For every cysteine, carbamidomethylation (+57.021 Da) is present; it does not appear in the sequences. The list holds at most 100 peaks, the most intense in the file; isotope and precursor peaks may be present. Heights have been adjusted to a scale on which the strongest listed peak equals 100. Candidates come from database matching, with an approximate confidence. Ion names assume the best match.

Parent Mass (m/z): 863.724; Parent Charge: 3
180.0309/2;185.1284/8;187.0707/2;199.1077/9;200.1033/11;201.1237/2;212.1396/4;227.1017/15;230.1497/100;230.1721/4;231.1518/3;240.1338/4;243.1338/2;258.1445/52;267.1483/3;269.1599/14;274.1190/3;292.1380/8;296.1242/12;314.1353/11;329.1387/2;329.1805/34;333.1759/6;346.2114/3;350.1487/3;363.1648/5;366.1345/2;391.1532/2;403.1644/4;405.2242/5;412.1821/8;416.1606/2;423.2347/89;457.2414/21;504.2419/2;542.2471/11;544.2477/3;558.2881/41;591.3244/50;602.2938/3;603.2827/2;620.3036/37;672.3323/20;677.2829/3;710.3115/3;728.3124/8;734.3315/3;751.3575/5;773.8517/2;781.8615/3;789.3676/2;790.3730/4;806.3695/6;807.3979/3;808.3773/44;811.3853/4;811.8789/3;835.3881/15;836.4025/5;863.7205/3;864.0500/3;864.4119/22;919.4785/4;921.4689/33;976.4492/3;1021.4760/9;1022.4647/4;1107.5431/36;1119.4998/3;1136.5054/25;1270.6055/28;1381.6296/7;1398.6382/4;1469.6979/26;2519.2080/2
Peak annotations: {"333.1759": "y3 +GEK", "558.2881": "y5 +PQ", "672.3323": "y6 +N", "835.3881": "y7 +Y", "1021.4760": "y8 +W", "1136.5054": "y9 +D", "781.8615": "y13 2+", "728.3124": "b6", "258.1445": "y2-H2O", "267.1483": "a2", "863.7205": "parent 3+", "864.0500": "parent 3+ iso1"}
Peptide call: FFTCTAIGEPESIDWYNPQGEK (90%)
Formula: C117H165N27O38S
Cleavages seen: 8 of 21
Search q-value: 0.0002
Organism: Homo sapiens
Precursor neutral mass: 2588.150 Da
Order not shown by the fragments: F1-A6, I7-E9, P10-I13, P18-Q19, G20-K22

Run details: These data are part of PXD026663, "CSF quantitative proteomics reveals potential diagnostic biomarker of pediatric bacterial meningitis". The specimen is from Homo sapiens. Experimental condition: material: cerebrospinal fluid. The protease here was trypsin. Instrument | Q Exactive. Processing: isotope clusters collapsed and converted to charge 1; other peaks left as measured.